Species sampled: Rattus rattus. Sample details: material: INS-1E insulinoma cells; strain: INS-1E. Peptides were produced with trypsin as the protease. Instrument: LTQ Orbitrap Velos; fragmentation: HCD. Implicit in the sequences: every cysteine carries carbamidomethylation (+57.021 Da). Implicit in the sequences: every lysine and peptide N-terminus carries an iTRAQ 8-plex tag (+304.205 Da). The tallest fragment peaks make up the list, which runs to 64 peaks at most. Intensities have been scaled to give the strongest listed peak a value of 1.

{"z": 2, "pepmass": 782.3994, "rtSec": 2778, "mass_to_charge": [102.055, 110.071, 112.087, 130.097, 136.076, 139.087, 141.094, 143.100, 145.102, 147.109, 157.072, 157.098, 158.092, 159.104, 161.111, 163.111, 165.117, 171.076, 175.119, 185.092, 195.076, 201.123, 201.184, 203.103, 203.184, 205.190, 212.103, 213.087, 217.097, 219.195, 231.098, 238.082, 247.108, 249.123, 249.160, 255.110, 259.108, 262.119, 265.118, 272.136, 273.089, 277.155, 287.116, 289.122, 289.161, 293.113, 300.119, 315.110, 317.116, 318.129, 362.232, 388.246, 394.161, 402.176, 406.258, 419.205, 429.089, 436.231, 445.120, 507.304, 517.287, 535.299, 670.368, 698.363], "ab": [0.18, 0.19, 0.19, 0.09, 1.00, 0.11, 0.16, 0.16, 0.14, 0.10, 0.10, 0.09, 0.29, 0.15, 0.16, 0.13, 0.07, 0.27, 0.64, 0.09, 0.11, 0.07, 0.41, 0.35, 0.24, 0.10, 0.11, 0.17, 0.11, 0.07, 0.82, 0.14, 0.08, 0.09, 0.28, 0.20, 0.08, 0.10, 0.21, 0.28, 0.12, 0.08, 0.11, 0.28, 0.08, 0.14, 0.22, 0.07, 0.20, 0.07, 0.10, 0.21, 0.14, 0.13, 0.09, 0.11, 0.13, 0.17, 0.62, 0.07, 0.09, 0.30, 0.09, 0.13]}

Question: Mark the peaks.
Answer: 102.055 is immonium E, 112.087 is immonium R-NH3, 136.076 is immonium Y, 158.092 is y(1)-NH3+, 175.119 is y(1)+, 272.136 is y(2)-NH3+, 289.161 is y(2)+, 300.119 is internal STE-H2O, 318.129 is internal STE, 406.258 is b(1)+, 419.205 is y(3)-NH3+, 436.231 is y(3)+, 507.304 is a(2)+, 517.287 is b(2)-H2O+, 535.299 is b(2)+, 670.368 is a(3)+, 698.363 is b(3)+

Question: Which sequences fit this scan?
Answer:
  TEYISTEFNR, probability 99%

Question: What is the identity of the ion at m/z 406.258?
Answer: The ion observed at m/z 406.258 is b(1)+. It represents the first residue (T), charge 1+.

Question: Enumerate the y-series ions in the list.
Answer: y1, y2 and y3.

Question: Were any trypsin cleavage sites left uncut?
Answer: None were missed.

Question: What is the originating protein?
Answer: RNA polymerase II-associated factor 1 homolog (Paf1, Q4V886, Rattus norvegicus), residues 134 to 143.